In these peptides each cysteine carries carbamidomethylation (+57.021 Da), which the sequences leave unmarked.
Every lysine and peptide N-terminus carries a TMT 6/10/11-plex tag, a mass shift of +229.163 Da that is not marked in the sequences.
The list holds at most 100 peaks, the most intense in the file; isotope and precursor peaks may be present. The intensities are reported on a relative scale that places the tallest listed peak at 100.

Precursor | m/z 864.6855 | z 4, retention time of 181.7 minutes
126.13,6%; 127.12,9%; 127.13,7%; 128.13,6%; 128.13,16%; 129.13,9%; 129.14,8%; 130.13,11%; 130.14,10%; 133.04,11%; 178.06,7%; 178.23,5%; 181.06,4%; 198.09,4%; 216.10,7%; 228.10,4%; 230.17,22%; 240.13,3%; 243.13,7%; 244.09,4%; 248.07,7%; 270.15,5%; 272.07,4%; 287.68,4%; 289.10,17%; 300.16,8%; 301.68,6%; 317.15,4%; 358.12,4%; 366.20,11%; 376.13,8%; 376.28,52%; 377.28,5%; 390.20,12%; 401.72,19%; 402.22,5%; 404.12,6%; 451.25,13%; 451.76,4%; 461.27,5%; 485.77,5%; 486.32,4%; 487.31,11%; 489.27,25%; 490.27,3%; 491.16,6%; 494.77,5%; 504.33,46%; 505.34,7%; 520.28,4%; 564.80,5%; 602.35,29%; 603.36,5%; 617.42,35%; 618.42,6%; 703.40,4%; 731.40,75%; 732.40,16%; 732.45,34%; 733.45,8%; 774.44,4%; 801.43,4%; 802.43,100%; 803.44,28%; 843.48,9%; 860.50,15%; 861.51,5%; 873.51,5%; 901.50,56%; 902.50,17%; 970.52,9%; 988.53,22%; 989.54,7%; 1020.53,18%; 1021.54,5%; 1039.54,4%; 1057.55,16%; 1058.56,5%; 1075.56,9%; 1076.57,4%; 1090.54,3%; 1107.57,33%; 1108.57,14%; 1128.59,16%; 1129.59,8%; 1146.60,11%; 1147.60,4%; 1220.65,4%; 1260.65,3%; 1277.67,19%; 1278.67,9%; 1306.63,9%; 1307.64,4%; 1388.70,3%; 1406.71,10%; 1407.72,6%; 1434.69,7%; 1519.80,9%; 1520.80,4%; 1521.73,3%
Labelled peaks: 126.13 tag reporter, 127.12 tag reporter, 127.13 tag reporter, 128.13 tag reporter, 128.13 tag reporter, 129.13 tag reporter, 129.14 tag reporter, 130.13 tag reporter, 130.14 tag reporter, 133.04 C(cam) immonium, 198.09 QS-H2O internal, 216.10 QS internal, 230.17 intact tag, 243.13 IE internal, 244.09 QD internal, 248.07 SC internal, 289.10 CQ internal, 300.16 EAV internal, 317.15 SQT internal, 358.12 CQS-H2O internal, 376.13 CQS internal, 376.28 y1, 377.28 y1 isotope, 390.20 b1, 404.12 CQD internal, 461.27 a2, 486.32 y2-H2O, 487.31 y2-NH3, 489.27 b2, 490.27 b2 isotope, 491.16 SCQD internal, 504.33 y2, 505.34 y2 isotope, 602.35 b3, 603.36 b3 isotope, 617.42 y3, 618.42 y3 isotope, 703.40 a4, 731.40 b4, 732.40 b4 isotope, 732.45 y4, 733.45 y4 isotope, 774.44 a5, 801.43 y12-NH3 2+, 802.43 b5, 803.44 b5 isotope, 843.48 y5-NH3, 860.50 y5, 861.51 y5 isotope, 873.51 a6, 901.50 b6, 902.50 b6 isotope, 970.52 b7-H2O, 988.53 b7, 989.54 b7 isotope, 1020.53 y6, 1021.54 y6 isotope, 1057.55 b8-H2O, 1058.56 b8-H2O isotope, 1075.56 b8, 1076.57 b8 isotope, 1090.54 y7-NH3, 1107.57 y7, 1108.57 y7 isotope, 1128.59 b9-H2O, 1129.59 b9-H2O isotope, 1146.60 b9, 1147.60 b9 isotope, 1220.65 y8, 1260.65 y9-NH3, 1277.67 y9, 1278.67 y9 isotope, 1306.63 b10, 1307.64 b10 isotope, 1388.70 y10-H2O, 1406.71 y10, 1407.72 y10 isotope, 1434.69 b11, 1519.80 y11, 1520.80 y11 isotope, 1521.73 b12
Matches:
#1 CVIEAVSSACQSQTSVLEGLSCQDLQK, 99%
Modifications: only the fixed ones
Calculated monoisotopic mass: 3454.7148 Da
Bond coverage: 23 of 26
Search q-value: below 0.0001
Taxon: Mus musculus
Order taken from the database: Q13-V16

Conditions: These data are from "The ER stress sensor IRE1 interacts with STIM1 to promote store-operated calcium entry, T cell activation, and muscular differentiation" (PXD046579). This one is from Mus musculus. The sample: strain: mouse embryonic fibroblasts; material: cells; medium: 25 mM glucose medium; extract: Fe-NTA phosphopeptide enrichment; mixed genotypes: IRE1 knockout and IRE1 knockout with IRE1-HA re-expression. The protease used was trypsin. Acquired on Orbitrap Fusion Lumos with HCD.